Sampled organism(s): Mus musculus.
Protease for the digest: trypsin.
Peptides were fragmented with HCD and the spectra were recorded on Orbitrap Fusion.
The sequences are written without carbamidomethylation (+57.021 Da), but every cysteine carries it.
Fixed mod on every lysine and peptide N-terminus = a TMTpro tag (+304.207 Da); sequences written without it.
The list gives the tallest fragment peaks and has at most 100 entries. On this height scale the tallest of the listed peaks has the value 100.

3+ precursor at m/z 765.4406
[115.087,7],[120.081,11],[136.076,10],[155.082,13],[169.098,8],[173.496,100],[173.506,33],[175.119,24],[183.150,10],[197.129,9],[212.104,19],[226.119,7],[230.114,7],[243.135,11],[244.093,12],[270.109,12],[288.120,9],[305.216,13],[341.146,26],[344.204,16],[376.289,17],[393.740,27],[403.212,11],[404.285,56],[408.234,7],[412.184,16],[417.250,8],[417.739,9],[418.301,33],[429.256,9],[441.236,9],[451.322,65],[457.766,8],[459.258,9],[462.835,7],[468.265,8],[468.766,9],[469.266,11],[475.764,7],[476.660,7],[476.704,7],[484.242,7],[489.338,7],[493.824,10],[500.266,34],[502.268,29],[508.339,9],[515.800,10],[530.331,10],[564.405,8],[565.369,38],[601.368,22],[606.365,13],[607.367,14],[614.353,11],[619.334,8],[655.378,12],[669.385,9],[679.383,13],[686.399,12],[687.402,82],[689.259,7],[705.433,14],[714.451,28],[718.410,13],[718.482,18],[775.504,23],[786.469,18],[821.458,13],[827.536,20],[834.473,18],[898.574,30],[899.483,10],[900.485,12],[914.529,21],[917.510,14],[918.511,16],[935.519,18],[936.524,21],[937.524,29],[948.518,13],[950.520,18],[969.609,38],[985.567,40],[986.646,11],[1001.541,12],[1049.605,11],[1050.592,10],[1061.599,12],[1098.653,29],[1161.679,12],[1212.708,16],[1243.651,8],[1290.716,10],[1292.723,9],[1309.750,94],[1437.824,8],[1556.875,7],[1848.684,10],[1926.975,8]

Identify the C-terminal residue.
Arginine, i.e. R.

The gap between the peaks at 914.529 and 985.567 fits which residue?
The gap equals 71.038 and corresponds to alanine (A), which has a residue mass of 71.037.

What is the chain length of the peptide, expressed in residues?
Length: 20 residues.

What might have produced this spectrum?
VPEGVAGAPNEAALLALIER [0.99]

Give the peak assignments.
y12 at 1309.750, b4 at 687.402, b1 at 404.285, b8 at 985.567, y9 at 969.609, y8 at 898.574, y10 at 1098.653, y6 at 714.451, int(PNE) at 341.146, y1 at 175.119, y5 at 601.368, b7 at 914.529, y7 at 827.536, b5 at 786.469, a1 at 376.289, int(APNE) at 412.184, tag ion at 305.216, y12++ at 655.378, y4 at 530.331, b4-H2O at 669.385, y12-NH3 at 1292.723, y3 at 417.250, int(GAP) at 226.119

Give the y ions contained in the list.
y1, y3, y4, y5, y6, y7, y8, y9, y10 and y12.

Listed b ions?
b1, b4, b5, b7 and b8.

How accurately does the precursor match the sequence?
Error in ppm: +1.5 (calculated m/z 765.4395).

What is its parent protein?
RNA-binding protein 47 (Rbm47, Q91WT8), residues 22 to 41.